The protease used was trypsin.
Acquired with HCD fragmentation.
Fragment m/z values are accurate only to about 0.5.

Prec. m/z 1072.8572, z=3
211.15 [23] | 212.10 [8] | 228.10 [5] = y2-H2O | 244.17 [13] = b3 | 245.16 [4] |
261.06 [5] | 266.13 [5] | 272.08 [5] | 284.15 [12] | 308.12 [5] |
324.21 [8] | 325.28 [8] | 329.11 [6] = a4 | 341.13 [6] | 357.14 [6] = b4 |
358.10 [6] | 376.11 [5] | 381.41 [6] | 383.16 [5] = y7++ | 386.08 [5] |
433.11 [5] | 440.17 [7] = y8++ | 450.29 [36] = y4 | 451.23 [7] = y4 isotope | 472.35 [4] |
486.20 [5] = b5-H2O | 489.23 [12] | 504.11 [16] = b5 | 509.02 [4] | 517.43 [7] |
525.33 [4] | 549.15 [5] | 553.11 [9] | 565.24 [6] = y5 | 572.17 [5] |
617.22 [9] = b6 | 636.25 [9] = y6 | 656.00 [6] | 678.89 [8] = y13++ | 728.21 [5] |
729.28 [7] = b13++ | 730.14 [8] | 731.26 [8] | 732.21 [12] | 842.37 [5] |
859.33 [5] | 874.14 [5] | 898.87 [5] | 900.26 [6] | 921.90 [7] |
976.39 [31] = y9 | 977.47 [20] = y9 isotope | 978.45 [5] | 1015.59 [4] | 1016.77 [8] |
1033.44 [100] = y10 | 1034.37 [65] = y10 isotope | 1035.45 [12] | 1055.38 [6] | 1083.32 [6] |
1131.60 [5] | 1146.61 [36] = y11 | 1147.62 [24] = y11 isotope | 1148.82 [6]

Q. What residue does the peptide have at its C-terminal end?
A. R (arginine).

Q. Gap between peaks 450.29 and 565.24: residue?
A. Delta = 114.95; match: aspartate (D) (residue mass 115.03).

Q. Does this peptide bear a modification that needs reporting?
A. Yes, oxidation on M5.

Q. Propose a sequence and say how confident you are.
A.
1. AGDLM(+15.99)IITDHINFMGTNPLIGPNEADFGAR | 0.99

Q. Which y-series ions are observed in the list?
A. y4, y5, y6, y7, y8, y9, y10, y11 and y13.

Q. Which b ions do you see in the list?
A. b3, b4, b5, b6 and b13.